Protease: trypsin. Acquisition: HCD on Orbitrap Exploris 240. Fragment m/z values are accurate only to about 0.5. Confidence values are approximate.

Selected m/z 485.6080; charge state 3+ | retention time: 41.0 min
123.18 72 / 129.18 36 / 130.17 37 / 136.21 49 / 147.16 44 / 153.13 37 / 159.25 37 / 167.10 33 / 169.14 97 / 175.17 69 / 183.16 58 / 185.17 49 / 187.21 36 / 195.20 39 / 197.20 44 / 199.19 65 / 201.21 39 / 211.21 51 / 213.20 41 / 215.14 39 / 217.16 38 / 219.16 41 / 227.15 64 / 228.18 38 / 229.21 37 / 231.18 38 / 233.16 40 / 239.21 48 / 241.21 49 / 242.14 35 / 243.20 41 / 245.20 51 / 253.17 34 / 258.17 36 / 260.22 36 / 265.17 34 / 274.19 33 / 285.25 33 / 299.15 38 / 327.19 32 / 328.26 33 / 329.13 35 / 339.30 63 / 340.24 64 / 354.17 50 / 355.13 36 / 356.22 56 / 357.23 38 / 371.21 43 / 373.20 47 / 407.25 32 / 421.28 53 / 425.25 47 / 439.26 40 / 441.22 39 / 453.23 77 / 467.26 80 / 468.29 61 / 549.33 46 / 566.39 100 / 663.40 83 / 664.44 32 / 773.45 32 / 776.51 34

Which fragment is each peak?
175.17 y(1), 274.19 y(2), 421.28 y(3), 549.33 y(4), 663.40 y(5), 776.51 y(6), 239.21 b(2), 354.17 b(3), 453.23 b(4), 566.39 b(5), 340.24 b(6)²⁺, 211.21 a(2) or y(3)²⁺, 664.44 y(5) iso1

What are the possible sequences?
HTDVLILNQFVR, 0.99

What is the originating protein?
28S ribosomal protein S18a, mitochondrial (LOC551397, A0A7M7R7P3), residues 78 to 89.

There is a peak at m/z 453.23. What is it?
The peak at m/z 453.23 is the ion b(4), which here means the first 4 residues (HTDV), charge 1+.

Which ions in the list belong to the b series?
b2, b3, b4, b5 and b6.